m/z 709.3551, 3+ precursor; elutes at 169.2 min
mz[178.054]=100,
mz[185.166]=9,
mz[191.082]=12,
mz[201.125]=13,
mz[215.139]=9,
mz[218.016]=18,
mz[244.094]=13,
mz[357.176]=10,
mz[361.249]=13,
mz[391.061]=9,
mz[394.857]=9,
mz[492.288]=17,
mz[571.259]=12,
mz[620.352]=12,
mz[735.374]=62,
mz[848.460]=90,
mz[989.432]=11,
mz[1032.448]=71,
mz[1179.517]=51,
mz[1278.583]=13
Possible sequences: {"(carb)-FVDHIFDDFVIDQMTLK": "tentative, 60%", "none of these": "tentative, 40%"}
Peak identities: 191.082 b1 | 215.139 TL internal | 244.094 DQ internal | 357.176 IDQ internal | 361.249 y3 | 492.288 y4 | 620.352 y5 | 735.374 y6 | 848.460 y7 | 1032.448 b8 | 1179.517 b9 | 1278.583 b10

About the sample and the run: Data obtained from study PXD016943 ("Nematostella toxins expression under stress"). Organism of origin: Nematostella vectensis. The sample: material: whole polyps (3 females pooled); strain: North Carolina population; treatment: control (20 °C, normal conditions). The proteins were cleaved with trypsin. Data were collected with HCD fragmentation on Q Exactive.